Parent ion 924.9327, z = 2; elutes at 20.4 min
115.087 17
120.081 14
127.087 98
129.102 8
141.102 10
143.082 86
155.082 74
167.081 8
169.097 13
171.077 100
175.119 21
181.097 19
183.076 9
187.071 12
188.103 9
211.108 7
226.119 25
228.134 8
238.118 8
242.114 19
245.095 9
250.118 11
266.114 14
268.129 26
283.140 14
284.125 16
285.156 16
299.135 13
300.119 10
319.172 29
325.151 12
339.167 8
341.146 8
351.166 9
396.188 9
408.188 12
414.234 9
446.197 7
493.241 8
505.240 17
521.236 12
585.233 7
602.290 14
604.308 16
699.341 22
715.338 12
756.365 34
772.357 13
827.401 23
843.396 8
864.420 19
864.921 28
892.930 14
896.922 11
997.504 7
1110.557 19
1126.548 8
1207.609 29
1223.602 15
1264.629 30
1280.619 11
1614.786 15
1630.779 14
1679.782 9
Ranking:
1) GPP[Oxidation]GP[Oxidation]M[Oxidation]GPP[Oxidation]GLAGPPGESGR: 0.35
2) GP[Oxidation]P[Oxidation]GPM[Oxidation]GPP[Oxidation]GLAGPPGESGR: 0.20
3) GP[Oxidation]P[Oxidation]GP[Oxidation]MGPP[Oxidation]GLAGPPGESGR: 0.10
Localization is not certain.
Interpreted peaks for the first candidate: 127.09 is a2, 143.08 is internal P[Oxidation]G-CO, 155.08 is b2, 171.08 is internal P[Oxidation]G, 175.12 is y1, 187.07 is internal GE, 211.11 is internal PP[Oxidation], 226.12 is internal AGP, 250.12 is b3-H2O, 268.13 is b3, 284.13 is internal P[Oxidation]GP[Oxidation], 319.17 is y3, 325.15 is b4, 505.24 is y5, 521.24 is b6-CH4SO, 585.23 is b6, 602.29 is y6, 604.31 is y13++, 699.34 is y7, 756.37 is y8, 827.40 is y9, 892.93 is p-CH4SO++, 997.50 is y11, 1110.56 is y12, 1207.61 is y13, 1264.63 is y14, 1280.62 is b15-CH4SO, 1630.78 is y18-CH4SO

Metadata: Species of origin: Homo sapiens. Sample details: material: anterior tibialis tendon; extract: fascicle (laser capture). Proteolytic enzyme: trypsin. Instrument used: Q Exactive.